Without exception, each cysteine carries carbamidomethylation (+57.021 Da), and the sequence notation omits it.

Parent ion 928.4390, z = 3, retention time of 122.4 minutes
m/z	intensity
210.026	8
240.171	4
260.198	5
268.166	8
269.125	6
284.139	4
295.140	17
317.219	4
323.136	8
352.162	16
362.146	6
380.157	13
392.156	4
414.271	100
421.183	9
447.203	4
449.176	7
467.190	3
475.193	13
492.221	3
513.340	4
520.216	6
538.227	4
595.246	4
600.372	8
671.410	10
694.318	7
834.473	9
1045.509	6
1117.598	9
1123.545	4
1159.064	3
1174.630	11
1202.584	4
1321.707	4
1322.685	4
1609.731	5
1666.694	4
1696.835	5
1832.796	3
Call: GPN(-17.03)GASAGVGAQHSQCFGPWYASVPGLK
Confidence: 50%
Neutral mass: 2782.295 Da
Peak labels:
210.026	8	n/a
240.171	4	n/a
260.198	5	y(2)
268.166	8	internal PGL
269.125	6	n/a
284.139	4	internal PW
295.140	17	n/a
317.219	4	y(3)
323.136	8	internal PN(-17.03)GA
352.162	16	a(5)
362.146	6	b(5)-H2O
380.157	13	b(5)
392.156	4	n/a
414.271	100	y(4)
421.183	9	n/a
447.203	4	internal PWY
449.176	7	b(6)-H2O
467.190	3	b(6)
475.193	13	n/a
492.221	3	n/a
513.340	4	y(5)
520.216	6	b(7)-H2O
538.227	4	b(7)
595.246	4	b(8)
600.372	8	y(6)
671.410	10	y(7)
694.318	7	b(9)
834.473	9	y(8)
1045.509	6	y(19)++
1117.598	9	y(10)
1123.545	4	y(21)++
1159.064	3	y(22)++
1174.630	11	y(11)
1202.584	4	y(23)++
1321.707	4	y(12)
1322.685	4	n/a
1609.731	5	n/a
1666.694	4	b(18)
1696.835	5	y(15)
1832.796	3	n/a

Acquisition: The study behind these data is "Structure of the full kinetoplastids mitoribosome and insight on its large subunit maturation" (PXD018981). The study's record names Leishmania tarentolae and Trypanosoma cruzi cruzi. The protease here was trypsin. Mass spectrometer: Q Exactive.